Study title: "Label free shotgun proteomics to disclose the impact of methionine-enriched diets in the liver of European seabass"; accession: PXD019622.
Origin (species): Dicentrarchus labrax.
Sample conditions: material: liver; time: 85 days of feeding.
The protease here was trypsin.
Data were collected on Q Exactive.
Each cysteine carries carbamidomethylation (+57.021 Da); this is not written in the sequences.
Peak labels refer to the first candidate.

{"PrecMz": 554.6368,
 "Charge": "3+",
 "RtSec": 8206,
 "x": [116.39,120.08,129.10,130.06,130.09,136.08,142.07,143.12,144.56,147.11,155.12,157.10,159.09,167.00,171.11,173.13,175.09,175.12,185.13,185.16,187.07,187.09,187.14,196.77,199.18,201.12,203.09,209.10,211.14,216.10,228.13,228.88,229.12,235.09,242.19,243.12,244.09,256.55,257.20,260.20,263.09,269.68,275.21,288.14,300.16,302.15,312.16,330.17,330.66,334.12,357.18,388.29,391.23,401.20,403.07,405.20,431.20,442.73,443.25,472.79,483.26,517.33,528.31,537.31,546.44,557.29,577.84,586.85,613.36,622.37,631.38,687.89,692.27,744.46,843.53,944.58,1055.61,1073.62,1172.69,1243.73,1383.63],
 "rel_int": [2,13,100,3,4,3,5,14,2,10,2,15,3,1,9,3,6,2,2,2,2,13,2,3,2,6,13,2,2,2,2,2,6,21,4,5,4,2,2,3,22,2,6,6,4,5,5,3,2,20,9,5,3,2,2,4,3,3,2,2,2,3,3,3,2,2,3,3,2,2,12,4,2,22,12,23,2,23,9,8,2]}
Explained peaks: 147.11 [y1+], 275.21 [y2+], 388.29 [y3+], 517.33 [y4+], 631.38 [y5+], 744.46 [y6+], 843.53 [y7+], 944.58 [y8+], 472.79 [y8++], 1073.62 [y9+], 537.31 [y9++], 1172.69 [y10+], 586.85 [y10++], 1243.73 [y11+], 622.37 [y11++], 687.89 [y12++], 157.10 [b2+], 288.14 [b3+], 130.09 [y1-NH3+], 257.20 [y2-H2O+], 1055.61 [y9-H2O+], 528.31 [y9-H2O++], 577.84 [y10-H2O++], 129.10 [a2+], 143.12 [AV-CO internal], 171.11 [AV internal], 173.13 [TV-CO internal], 175.09 [MA-CO internal], 201.12 [TV internal], 203.09 [MA internal], 216.10 [NE-CO internal], 228.13 [IN internal], 229.12 [VE internal], 235.09 [MM-CO internal], 242.19 [LK internal], 244.09 [NE internal], 263.09 [MM internal], 300.16 [AVE internal], 302.15 [MAV internal], 312.16 [VET-H2O internal], 330.17 [VET internal], 334.12 [MMA internal], 357.18 [INE internal], 401.20 [AVET internal], 431.20 [MAVE internal], 443.25 [ETVI internal]
Candidates, best first:
- GVMMAVETVINELKK (99%)
Mods: none | Chemical formula: C72H128N18O22S2 | Calculated mass: 1660.8892 Da | Bond coverage: 13 of 14 | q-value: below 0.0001 | Source protein: 60 kDa heat shock protein, mitochondrial (hspd1, A0A8P4KN40) | Protein positions: 143-157 | Residues whose order the peaks leave open: G1-V2